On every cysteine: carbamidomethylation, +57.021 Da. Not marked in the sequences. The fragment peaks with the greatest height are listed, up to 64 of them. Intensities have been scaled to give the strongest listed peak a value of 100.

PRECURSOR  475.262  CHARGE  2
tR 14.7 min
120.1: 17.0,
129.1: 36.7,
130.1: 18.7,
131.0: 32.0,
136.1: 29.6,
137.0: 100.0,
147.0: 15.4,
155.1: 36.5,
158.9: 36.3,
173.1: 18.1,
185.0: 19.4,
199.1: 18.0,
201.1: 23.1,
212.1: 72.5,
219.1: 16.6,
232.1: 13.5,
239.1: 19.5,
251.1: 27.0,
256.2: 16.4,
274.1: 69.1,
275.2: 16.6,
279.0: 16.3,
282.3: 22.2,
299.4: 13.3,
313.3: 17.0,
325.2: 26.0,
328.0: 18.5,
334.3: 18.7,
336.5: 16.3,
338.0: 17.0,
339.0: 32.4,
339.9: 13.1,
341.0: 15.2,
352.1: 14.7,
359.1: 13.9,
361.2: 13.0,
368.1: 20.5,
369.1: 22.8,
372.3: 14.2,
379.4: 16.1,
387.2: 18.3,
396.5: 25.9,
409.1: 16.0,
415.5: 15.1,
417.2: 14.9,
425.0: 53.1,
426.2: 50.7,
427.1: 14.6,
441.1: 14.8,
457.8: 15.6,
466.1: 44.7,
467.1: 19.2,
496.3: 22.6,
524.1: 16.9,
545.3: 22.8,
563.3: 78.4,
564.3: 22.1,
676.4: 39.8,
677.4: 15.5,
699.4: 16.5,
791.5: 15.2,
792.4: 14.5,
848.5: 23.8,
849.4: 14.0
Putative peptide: TGDIHTLGK[+8.0142]
Reliability: very strong
Elemental formula: C34[13C]6H68N10[15N]2O14; Monoisotopic mass: 948.5120 Da; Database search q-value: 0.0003; Protein: Protein translocation protein SEC63 (SEC63, P14906); Residues: 386-394; Species: Saccharomyces cerevisiae; Precursor neutral mass: 948.509 Da; Order not shown by the fragments: none
Peaks accounted for:
120.1: 17.0 [?],
129.1: 36.7 [?],
130.1: 18.7 [?],
131.0: 32.0 [a_2+],
136.1: 29.6 [?],
137.0: 100.0 [y_1-H2O+],
147.0: 15.4 [?],
155.1: 36.5 [y_1+],
158.9: 36.3 [b_2+],
173.1: 18.1 [?],
185.0: 19.4 [?],
199.1: 18.0 [?],
201.1: 23.1 [?],
212.1: 72.5 [y_2+],
219.1: 16.6 [?],
232.1: 13.5 [?],
239.1: 19.5 [?],
251.1: 27.0 [?],
256.2: 16.4 [b_3-H2O+],
274.1: 69.1 [b_3+],
275.2: 16.6 [?],
279.0: 16.3 [?],
282.3: 22.2 [y_5++],
299.4: 13.3 [?],
313.3: 17.0 [?],
325.2: 26.0 [y_3+],
328.0: 18.5 [?],
334.3: 18.7 [?],
336.5: 16.3 [?],
338.0: 17.0 [?],
339.0: 32.4 [y_6++],
339.9: 13.1 [?],
341.0: 15.2 [?],
352.1: 14.7 [?],
359.1: 13.9 [?],
361.2: 13.0 [?],
368.1: 20.5 [?],
369.1: 22.8 [b_4-H2O+],
372.3: 14.2 [?],
379.4: 16.1 [?],
387.2: 18.3 [b_4+],
396.5: 25.9 [?],
409.1: 16.0 [?],
415.5: 15.1 [?],
417.2: 14.9 [?],
425.0: 53.1 [y_8++],
426.2: 50.7 [?],
427.1: 14.6 [?],
441.1: 14.8 [?],
457.8: 15.6 [?],
466.1: 44.7 [parent-H2O++],
467.1: 19.2 [?],
496.3: 22.6 [?],
524.1: 16.9 [b_5+],
545.3: 22.8 [?],
563.3: 78.4 [y_5+],
564.3: 22.1 [y_5+ M+1],
676.4: 39.8 [y_6+],
677.4: 15.5 [y_6+ M+1],
699.4: 16.5 [?],
791.5: 15.2 [y_7+],
792.4: 14.5 [?],
848.5: 23.8 [y_8+],
849.4: 14.0 [y_8+ M+1]

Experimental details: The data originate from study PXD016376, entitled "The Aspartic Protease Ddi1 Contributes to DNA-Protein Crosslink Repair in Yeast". The sample was taken from Saccharomyces cerevisiae. Conditions of this sample: material: chromatin fraction. Proteins were proteolysed with trypsin. MS/MS on Orbitrap Fusion, fragmentation by HCD. Fragments were measured at unit resolution, so match them within 0.5 m/z.